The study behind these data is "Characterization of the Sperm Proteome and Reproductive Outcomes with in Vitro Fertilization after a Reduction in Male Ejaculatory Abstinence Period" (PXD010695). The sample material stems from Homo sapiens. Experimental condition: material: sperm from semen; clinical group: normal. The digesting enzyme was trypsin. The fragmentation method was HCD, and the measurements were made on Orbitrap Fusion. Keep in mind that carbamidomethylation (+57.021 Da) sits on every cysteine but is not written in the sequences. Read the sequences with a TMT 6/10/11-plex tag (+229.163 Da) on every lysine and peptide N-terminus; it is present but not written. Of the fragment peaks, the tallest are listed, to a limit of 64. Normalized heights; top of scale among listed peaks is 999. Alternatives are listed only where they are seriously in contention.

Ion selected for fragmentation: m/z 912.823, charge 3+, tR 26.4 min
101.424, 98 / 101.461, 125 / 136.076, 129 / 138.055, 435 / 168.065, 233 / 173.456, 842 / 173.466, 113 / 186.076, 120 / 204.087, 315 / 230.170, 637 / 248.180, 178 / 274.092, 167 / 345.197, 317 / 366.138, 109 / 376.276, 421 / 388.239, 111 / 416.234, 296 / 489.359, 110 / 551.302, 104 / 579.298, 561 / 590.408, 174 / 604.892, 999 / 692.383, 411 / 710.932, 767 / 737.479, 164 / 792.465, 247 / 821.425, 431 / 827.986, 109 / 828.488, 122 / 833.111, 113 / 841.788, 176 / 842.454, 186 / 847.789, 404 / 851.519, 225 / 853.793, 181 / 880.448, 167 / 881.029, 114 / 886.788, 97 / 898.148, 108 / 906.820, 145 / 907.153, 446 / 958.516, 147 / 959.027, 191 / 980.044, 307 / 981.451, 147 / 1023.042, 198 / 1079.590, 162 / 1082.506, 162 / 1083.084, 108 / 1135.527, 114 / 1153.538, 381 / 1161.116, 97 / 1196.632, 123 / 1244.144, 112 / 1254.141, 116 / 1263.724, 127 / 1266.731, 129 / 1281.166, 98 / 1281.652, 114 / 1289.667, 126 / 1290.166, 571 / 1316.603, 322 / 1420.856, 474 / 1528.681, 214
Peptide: DAYIECTAYPDKNFTLK
Certainty: 99%
Mods: only the fixed ones | Elemental formula: C116[13C]12H197N24[15N]3O36S | Calculated mass: 2735.4449 Da | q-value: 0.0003 | Species: Homo sapiens
Explained peaks:
101.424, 98 ? / 101.461, 125 ? / 136.076, 129 immonium Y / 138.055, 435 ? / 168.065, 233 ? / 173.456, 842 ? / 173.466, 113 ? / 186.076, 120 ? / 204.087, 315 ? / 230.170, 637 intact tag / 248.180, 178 ? / 274.092, 167 ? / 345.197, 317 b1 / 366.138, 109 ? / 376.276, 421 y1 / 388.239, 111 a2 / 416.234, 296 b2 / 489.359, 110 y2 / 551.302, 104 a3 / 579.298, 561 b3 / 590.408, 174 y3 / 604.892, 999 y6(2+) / 692.383, 411 b4 / 710.932, 767 y8(2+) / 737.479, 164 y4 / 792.465, 247 y9(2+) / 821.425, 431 b5 / 827.986, 109 y10(2+) / 828.488, 122 y10(2+) iso1 / 833.111, 113 ? / 841.788, 176 ? / 842.454, 186 ? / 847.789, 404 ? / 851.519, 225 y5 / 853.793, 181 ? / 880.448, 167 ? / 881.029, 114 ? / 886.788, 97 ? / 898.148, 108 ? / 906.820, 145 precursor-H2O(3+) / 907.153, 446 precursor-NH3(3+) / 958.516, 147 y12(2+) / 959.027, 191 y12(2+) iso1 / 980.044, 307 ? / 981.451, 147 b6 / 1023.042, 198 y13(2+) / 1079.590, 162 y14(2+) / 1082.506, 162 b7 / 1083.084, 108 ? / 1135.527, 114 b8-H2O / 1153.538, 381 b8 / 1161.116, 97 y15(2+) / 1196.632, 123 y16(2+) / 1244.144, 112 ? / 1254.141, 116 ? / 1263.724, 127 ? / 1266.731, 129 ? / 1281.166, 98 ? / 1281.652, 114 ? / 1289.667, 126 ? / 1290.166, 571 ? / 1316.603, 322 b9 / 1420.856, 474 y8 / 1528.681, 214 b11